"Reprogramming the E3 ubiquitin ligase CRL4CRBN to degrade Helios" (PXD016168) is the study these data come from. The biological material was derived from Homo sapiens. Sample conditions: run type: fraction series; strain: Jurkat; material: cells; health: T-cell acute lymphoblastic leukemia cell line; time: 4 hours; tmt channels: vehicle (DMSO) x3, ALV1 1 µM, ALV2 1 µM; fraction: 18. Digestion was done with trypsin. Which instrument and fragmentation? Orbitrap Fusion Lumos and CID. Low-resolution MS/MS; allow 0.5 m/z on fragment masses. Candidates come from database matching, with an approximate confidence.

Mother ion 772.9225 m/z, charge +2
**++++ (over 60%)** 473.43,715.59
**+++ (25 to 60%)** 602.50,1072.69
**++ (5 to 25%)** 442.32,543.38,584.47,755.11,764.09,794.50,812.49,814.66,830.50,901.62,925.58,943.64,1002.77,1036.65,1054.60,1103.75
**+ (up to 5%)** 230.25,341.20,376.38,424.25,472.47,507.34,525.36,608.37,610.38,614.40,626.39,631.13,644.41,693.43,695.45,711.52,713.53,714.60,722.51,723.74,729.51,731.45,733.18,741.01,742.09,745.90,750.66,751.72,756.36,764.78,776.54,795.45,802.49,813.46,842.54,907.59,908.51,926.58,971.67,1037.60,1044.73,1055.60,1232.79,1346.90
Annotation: 376.38 is y1 | 473.43 is y2 | 602.50 is y3 | 715.59 is y4 | 814.66 is y5 | 901.62 is y6 | 1002.77 is y7 | 1103.75 is y8 | 1232.79 is y9 | 722.51 is y11^2 | 442.32 is b4 | 543.38 is b5 | 644.41 is b6 | 731.45 is b7 | 830.50 is b8 | 943.64 is b9 | 1072.69 is b10 | 584.47 is y3-H2O | 424.25 is b4-H2O | 525.36 is b5-H2O | 626.39 is b6-H2O | 812.49 is b8-H2O | 925.58 is b9-H2O | 1054.60 is b10-H2O | 764.09 is precursor-H2O^2
Peptide matches:
#1 TPNETTSVLEPK(+229.16) (confidence 0.99)
Mods: a TMT 6/10/11-plex tag on K12; Calculated monoisotopic mass: 1543.8296 Da; Matched intensity: 81%; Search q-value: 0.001; Protein: Arginine/serine-rich protein PNISR (PNISR, Q8TF01); Residues: 485-496; Species: Homo sapiens; Precursor neutral mass: 1543.830 Da; Residues the ladder does not order: P2-N3